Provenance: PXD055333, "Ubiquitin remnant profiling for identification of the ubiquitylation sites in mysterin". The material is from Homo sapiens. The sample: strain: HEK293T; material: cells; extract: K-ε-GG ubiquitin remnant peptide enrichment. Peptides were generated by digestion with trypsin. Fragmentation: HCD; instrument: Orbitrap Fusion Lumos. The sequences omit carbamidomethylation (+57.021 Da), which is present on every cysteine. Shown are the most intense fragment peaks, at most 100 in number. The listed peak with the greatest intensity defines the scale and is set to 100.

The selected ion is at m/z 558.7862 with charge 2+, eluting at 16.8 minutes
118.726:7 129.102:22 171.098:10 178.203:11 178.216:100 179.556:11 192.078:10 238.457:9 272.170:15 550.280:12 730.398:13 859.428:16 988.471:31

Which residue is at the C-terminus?
Arginine, i.e. R.

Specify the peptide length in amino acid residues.
Peptide length = 8 residues.

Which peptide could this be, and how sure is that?
#1 KEESEK[+114.0429]PR (99%)

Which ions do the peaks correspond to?
272.17 (y2), 730.40 (y5), 859.43 (y6), 988.47 (y7), 550.28 (prec-NH3++)